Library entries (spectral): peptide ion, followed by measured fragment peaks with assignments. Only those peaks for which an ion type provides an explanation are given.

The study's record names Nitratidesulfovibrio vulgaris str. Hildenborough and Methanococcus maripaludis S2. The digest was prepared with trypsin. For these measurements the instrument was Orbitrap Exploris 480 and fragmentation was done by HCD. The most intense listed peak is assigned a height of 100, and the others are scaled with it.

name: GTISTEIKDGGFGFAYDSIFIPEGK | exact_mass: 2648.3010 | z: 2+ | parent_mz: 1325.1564
m/z|Relative intensity %|annotation
120.081|2|imm. F
129.103|6|y1-H2O
204.135|12|y2
227.104|3|PE internal
254.150|2|b3-H2O
315.169|2|y3-H2O
333.178|2|y3
359.192|2|b4
412.220|5|y4-H2O
430.231|100|y4
442.232|2|b5-H2O
543.317|11|y5
571.273|6|b6-H2O
589.290|4|b6
684.360|3|b7-H2O
690.383|9|y6
702.371|4|b7
890.497|5|y8
914.930|3|b18-H2O²⁺
923.933|4|b18²⁺
945.490|7|b9
1002.515|3|b10
1206.606|3|b12
1239.636|2|y11
1263.631|2|b13
1316.660|12|parent-NH3²⁺
1481.728|3|b15
END
Probability correct: 0.99

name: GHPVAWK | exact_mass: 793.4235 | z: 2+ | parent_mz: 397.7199
m/z|Relative intensity %|annotation
110.071|10|imm. H
129.102|24|y1-H2O
130.086|10|y1-NH3
147.113|20|y1
159.092|6|imm. W
167.093|53|a2
169.134|6|PV-CO internal
195.088|100|b2
197.129|9|PV internal
258.125|3|AW internal
268.166|30|PVA internal
300.679|5|y5²⁺
316.169|3|y2-NH3
333.192|27|y2
369.209|3|y6²⁺
389.208|2|parent-NH3²⁺
391.212|3|b4
404.230|27|y3
454.246|12|PVAW internal
462.247|8|b5
503.300|7|y4
600.352|93|y5
648.321|3|b6
END
Probability correct: 0.99

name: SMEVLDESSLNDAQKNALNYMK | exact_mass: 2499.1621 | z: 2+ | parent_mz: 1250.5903
m/z|Relative intensity %|annotation
129.102|20|y1-H2O
147.113|14|y1
191.085|17|a2
201.125|8|SL internal
219.080|33|b2
229.118|13|EV internal
278.154|23|y2
348.123|100|b3
419.197|20|a4
429.180|10|b4-H2O
441.218|37|y3
447.192|73|b4
457.230|9|EVLD internal
542.265|10|b5-H2O
555.261|50|y4
560.277|24|b5
668.345|22|y5
675.302|19|b6
739.385|25|y6
786.334|9|b7-H2O
804.346|18|b7
848.922|11|y15²⁺
853.429|35|y7
891.387|9|b8
913.445|24|y16²⁺
960.407|9|b9-H2O
970.955|17|y17²⁺
981.524|28|y8
1027.507|22|y18²⁺
1073.492|10|b10-H2O
1077.041|17|y19²⁺
1092.542|8|y9-NH3
1109.584|14|y9
1112.009|9|b20²⁺
1141.549|14|y20²⁺
1180.619|30|y10
1241.602|24|parent-H2O²⁺
1242.094|53|parent-NH3²⁺
1295.648|18|y11
1392.672|10|y12-NH3
1409.689|34|y12
1522.776|13|y13
1696.856|17|y15
1825.879|10|y16
1940.907|10|y17
1941.899|14|y17 M+1
END
Probability correct: 0.99

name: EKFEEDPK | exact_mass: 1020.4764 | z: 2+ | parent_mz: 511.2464
m/z|Relative intensity %|annotation
101.107|2|imm. K
102.055|1|a1
120.081|3|imm. F
129.102|39|y1-H2O
130.086|3|y1-NH3
147.113|13|y1
226.155|11|y2-H2O
227.139|2|y2-NH3
240.135|19|b2-H2O
244.166|100|y2
249.124|2|FE-CO internal
258.145|3|b2
277.119|7|FE internal
374.120|2|EED internal
387.203|5|b3-H2O
405.213|7|b3
406.160|2|FEE internal
446.725|2|y7²⁺
488.239|5|y4
502.236|8|parent-H2O²⁺
516.244|3|b4-H2O
521.187|9|FEED internal
534.253|1|b4
599.270|1|y5-H2O
617.281|7|y5
645.287|2|b5-H2O
663.300|1|b5
760.316|20|b6-H2O
764.347|26|y6
778.326|20|b6
892.435|1|y7
END
Probability correct: 0.99